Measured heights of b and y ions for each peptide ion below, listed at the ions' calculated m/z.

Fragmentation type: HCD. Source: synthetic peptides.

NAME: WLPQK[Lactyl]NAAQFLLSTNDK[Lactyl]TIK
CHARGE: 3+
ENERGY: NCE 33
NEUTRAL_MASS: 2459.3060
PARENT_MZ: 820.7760
mass/charge	height	label
147.113	12	y1
260.197	6	y2
300.171	20	b2
361.245	12	y3
363.203	2	b5^2+
420.224	14	b6^2+
455.743	27	b7^2+
491.261	16	b8^2+
525.282	12	b4
555.291	8	b9^2+
561.361	15	y4
628.825	9	b10^2+
676.377	8	y11^2+
676.388	8	y5
725.398	9	b5
790.430	23	y6
839.441	11	b6
891.478	37	y7
910.478	15	b7
978.510	100	y8
981.515	15	b8
1091.594	70	y9
1109.574	30	b9
1204.678	20	y10
1256.642	13	b10
1351.747	11	y11
END

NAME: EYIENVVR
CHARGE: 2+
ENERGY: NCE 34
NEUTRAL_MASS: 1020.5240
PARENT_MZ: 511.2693
mass/charge	height	label
175.119	32	y1
274.187	15	y2
293.113	14	b2
365.216	1	y6^2+
373.256	12	y3
487.299	56	y4
616.341	100	y5
729.425	63	y6
892.489	2	y7
END

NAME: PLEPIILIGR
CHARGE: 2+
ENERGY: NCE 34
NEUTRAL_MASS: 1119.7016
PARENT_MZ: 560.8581
mass/charge	height	label
175.119	17	y1
211.144	53	b2
232.140	5	y2
340.187	23	b3
345.224	5	y3
391.268	6	y7^2+
437.239	2	b4
458.309	10	y4
571.393	13	y5
684.477	8	y6
781.529	100	y7
910.572	37	y8
1023.656	12	y9
END

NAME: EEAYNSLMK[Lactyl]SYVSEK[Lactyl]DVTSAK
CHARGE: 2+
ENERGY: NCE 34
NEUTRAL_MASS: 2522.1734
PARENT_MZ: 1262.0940
mass/charge	height	label
147.113	23	y1
218.150	24	y2
259.092	47	b2
305.182	54	y3
330.130	57	b3
406.230	82	y4
505.298	41	y5
620.325	46	y6
744.340	9	b12^2+
820.441	40	y7
949.484	19	y8
1036.516	100	y9
1135.584	35	y10
1298.647	26	y11
1385.679	61	y12
1585.796	23	y13
1716.836	23	y14
END

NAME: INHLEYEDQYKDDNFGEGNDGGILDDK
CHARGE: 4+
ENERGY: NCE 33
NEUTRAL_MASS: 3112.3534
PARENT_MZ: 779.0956
mass/charge	height	label
147.113	29	y1
228.134	13	b2
262.140	79	y2
365.193	66	b3
377.167	68	y3
478.277	24	b4
490.251	100	y4
507.730	6	b8^2+
603.335	19	y5
607.320	41	b5
660.356	30	y6
717.378	90	y7
770.383	19	b6
774.852	7	b12^2+
832.405	50	y8
875.377	8	b23^3+
889.387	71	b14^2+
899.426	23	b7
946.448	24	y9
986.432	31	y18^2+
1003.469	70	y10
1014.453	18	b8
1132.512	14	y11
1142.511	33	b9
1172.496	14	y21^2+
1189.533	13	y12
1305.575	31	b10
END

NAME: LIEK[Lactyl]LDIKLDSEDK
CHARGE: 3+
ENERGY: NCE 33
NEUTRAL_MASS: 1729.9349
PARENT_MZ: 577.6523
mass/charge	height	label
147.113	80	y1
227.175	57	b2
262.140	80	y2
391.182	7	y3
417.714	16	y7^2+
474.256	36	y8^2+
478.214	54	y4
513.316	10	b8^2+
531.769	19	y9^2+
588.311	18	y10^2+
593.241	37	y5
688.369	57	y11^2+
706.325	76	y6
752.891	100	y12^2+
792.922	17	b13^2+
809.433	58	y13^2+
834.420	65	y7
947.504	52	y8
1062.531	79	y9
1175.615	77	y10
END

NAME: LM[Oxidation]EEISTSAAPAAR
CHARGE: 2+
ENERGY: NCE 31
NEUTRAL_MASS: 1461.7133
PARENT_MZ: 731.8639
mass/charge	height	label
175.119	100	y1
246.156	3	y2
261.127	24	b2
317.193	4	y3
390.169	15	b3
414.246	16	y4
485.283	15	y5
519.212	26	b4
556.320	7	y6
632.296	6	b5
643.352	13	y7
744.400	18	y8
831.432	61	y9
907.408	5	b8
944.516	22	y10
978.445	1	b9
1073.559	9	y11
1202.601	22	y12
END

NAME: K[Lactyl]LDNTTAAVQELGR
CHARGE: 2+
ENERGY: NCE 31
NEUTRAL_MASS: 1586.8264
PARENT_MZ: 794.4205
mass/charge	height	label
175.119	49	y1
232.140	22	y2
314.207	59	b2
345.224	25	y3
429.234	54	b3
474.267	15	y4
543.277	17	b4
580.307	1	y11^2+
602.326	37	y5
644.325	38	b5
701.394	23	y6
745.373	5	b6
772.431	100	y7
816.410	3	b7
843.468	60	y8
944.516	79	y9
1045.564	32	y10
1159.607	61	y11
1243.616	1	b11
1274.634	83	y12
1387.718	7	y13
END

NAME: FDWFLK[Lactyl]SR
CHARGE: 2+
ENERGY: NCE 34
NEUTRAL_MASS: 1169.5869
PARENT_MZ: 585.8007
mass/charge	height	label
175.119	36	y1
262.151	7	y2
263.103	14	b2
361.713	3	y5^2+
449.182	9	b3
462.267	28	y3
575.351	65	y4
722.420	100	y5
908.499	44	y6
1023.526	23	y7
END

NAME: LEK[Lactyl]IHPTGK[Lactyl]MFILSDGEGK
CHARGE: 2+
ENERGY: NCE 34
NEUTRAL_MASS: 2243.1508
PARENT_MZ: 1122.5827
mass/charge	height	label
147.113	27	y1
204.134	45	y2
243.134	7	b2
333.177	4	y3
390.198	36	y4
443.250	100	b3
505.225	17	y5
556.334	9	b4
574.819	6	b9^2+
592.257	33	y6
640.339	5	b10^2+
693.393	34	b5
705.341	34	y7
776.390	7	y14^2+
818.425	12	y8
891.493	4	b7
965.494	14	y9
1096.534	5	y10
1148.631	12	b9
1279.672	14	b10
1353.672	5	y12
1426.740	21	b11
1454.720	11	y13
1539.824	11	b12
1551.772	32	y14
1652.908	6	b13
END

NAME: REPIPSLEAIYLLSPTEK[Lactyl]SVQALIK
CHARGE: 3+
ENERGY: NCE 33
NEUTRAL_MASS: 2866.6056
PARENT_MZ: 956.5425
mass/charge	height	label
147.113	26	y1
260.197	17	y2
286.151	3	b2
373.281	7	y3
397.232	4	b7^2+
444.318	13	y4
461.753	53	b8^2+
496.288	31	b4
497.272	78	b9^2+
553.814	42	b10^2+
572.377	12	y5
635.346	26	b11^2+
643.372	31	y11^2+
671.445	9	y6
680.373	8	b6
686.888	10	y12^2+
691.888	4	b12^2+
758.477	19	y7
793.457	14	b7
922.499	26	b8
958.593	11	y8
993.536	100	b9
1087.636	12	y9
1106.620	86	b10
1188.683	14	y10
1269.684	51	b11
1285.736	92	y11
1372.768	60	y12
1382.768	28	b12
1485.852	17	y13
1495.852	16	b13
1582.884	16	b14
1598.936	4	y14
END